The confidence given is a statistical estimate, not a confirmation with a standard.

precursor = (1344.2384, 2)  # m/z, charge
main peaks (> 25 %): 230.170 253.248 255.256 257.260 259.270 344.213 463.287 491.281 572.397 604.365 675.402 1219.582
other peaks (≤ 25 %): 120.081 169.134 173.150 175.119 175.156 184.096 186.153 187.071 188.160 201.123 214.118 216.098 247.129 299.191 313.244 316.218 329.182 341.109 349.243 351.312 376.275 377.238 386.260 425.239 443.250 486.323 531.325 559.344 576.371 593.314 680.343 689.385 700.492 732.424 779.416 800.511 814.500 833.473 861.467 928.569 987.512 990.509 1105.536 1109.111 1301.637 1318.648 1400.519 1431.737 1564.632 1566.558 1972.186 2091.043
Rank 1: (+229.16)-NFLAGEEDNVISQIQK(+100.02)PVK(+229.16) (0.90)
Modifications: a TMT 6/10/11-plex tag on the N-terminus, succinylation on K16 and a TMT 6/10/11-plex tag on K19 | Elemental formula: C114[13C]8H197N27[15N]2O38 | Calculated mass: 2686.4583 Da | Mass error: +1.5 ppm | Explained intensity: 55% | Bonds covered: 15 of 18 | Neutral mass: 2686.462 Da
Interpreted peaks: 120.081 is immonium F | 187.071 is internal-GE | 201.123 is internal-IS | 214.118 is internal-NV | 216.098 is internal-SQ | 230.170 is cleaved tag | 316.218 is a1 | 329.182 is internal-ISQ | 344.213 is b1 | 376.275 is y1 | 425.239 is internal-K(+100.02)PV | 463.287 is a2 | 491.281 is b2 | 572.397 is y3 | 576.371 is a3 | 604.365 is b3 | 675.402 is b4 | 732.424 is b5 | 800.511 is y4 | 833.473 is a6 | 861.467 is b6 | 928.569 is y5 | 990.509 is b7 | 1105.536 is b8 | 1219.582 is b9 | 1318.648 is b10 | 1431.737 is b11

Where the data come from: Organism of origin: Lathyrus oleraceus subsp. oleraceus. Experimental condition: material: seed protein isolate. The protease here was trypsin. Recorded on Q Exactive.